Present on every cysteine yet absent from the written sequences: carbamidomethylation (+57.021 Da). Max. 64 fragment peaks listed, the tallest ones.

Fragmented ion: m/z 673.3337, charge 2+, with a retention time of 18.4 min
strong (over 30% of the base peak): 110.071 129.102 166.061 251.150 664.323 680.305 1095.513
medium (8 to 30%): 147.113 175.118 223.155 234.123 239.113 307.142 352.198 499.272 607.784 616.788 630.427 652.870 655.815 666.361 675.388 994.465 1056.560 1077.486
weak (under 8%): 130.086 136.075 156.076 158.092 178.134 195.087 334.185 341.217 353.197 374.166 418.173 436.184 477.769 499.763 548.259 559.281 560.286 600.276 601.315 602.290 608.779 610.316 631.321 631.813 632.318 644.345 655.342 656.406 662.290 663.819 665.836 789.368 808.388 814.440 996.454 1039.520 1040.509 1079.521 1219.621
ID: IHTGEKPFECK, probable, 85%; alternatively LHTGEKPFECK, unlikely, 15%
These differ only by I and L, which have the same mass.
Modified residues: only the fixed ones | Intensity explained: 62% | Observed mass: 1344.653 Da | Residues whose order the peaks leave open: G4-E5, P7-F8
Peaks accounted for (top candidate):
- 110.07: H immonium
- 129.10: y1-H2O+
- 130.09: y1-NH3+
- 147.11: y1+
- 223.16: a2+
- 239.11: internal HT
- 251.15: b2+
- 307.14: y2+
- 334.19: b3-H2O+
- 352.20: b3+
- 418.17: y3-H2O+
- 436.18: y3+
- 548.26: y9++
- 600.28: b10++
- 607.78: y10-H2O++
- 616.79: y10++
- 662.29: y5-H2O+
- 664.32: precursor-H2O++
- 666.36: b6+
- 680.31: y5+
- 808.39: y6+
- 994.47: y8+
- 1039.52: b9+
- 1077.49: y9-H2O+
- 1095.51: y9+

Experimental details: The sample was taken from Homo sapiens. Sample conditions: strain: LoVo. Precursors were fragmented using HCD.